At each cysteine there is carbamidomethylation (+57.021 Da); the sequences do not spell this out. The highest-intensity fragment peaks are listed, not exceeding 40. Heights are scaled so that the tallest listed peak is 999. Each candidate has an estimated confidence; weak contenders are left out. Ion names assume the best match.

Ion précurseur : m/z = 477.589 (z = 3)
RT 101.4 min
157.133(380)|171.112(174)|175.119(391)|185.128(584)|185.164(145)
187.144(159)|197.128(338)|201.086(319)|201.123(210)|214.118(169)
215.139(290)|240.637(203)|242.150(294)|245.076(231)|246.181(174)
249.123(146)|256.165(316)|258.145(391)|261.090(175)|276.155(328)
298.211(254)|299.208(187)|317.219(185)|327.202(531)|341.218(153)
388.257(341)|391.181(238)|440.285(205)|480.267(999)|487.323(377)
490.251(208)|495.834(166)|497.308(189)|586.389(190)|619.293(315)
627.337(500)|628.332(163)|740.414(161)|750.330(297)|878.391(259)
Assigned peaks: 276.155 (y2 +EK), 391.181 (y3 +D), 490.251 (y4 +V), 619.293 (y5 +E), 750.330 (y6 +M), 878.391 (y8 +GA), 185.128 (b2 +IA), 256.165 (b3 +A), 327.202 (b4 +A), 440.285 (b5 +I), 258.145 (y2-18), 157.133 (a2), 299.208 (a4), 214.118 (int AAA), 242.150 (int LGA)
Peptide call: IAAAILGAMEVDEK
Probability correct: 99%
Mods: none
Molecular formula: C62H107N15O21S
Monoisotopic mass: 1429.7487 Da
Matched intensity: 41%
Protein's organism: Ruegeria pomeroyi
Order taken from the database: I1-A2, G7-A8, E13-K14
Apparently also in the isolation window: LALVTTDEVVAAVK, charge 3, m/z 476.95; its peaks: 246.181 (y2), 298.211 (b3), 317.219 (y3), 388.257 (y4), 487.323 (y5), 586.389 (y6)

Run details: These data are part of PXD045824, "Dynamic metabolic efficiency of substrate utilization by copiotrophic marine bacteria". Species listed for the study: Alteromonas macleodii and Ruegeria pomeroyi DSS-3. Recorded for this sample: strain: DSS-3; material: cells; medium: acetate. Digestion enzyme: trypsin. Tandem mass spectra were obtained on Orbitrap Fusion.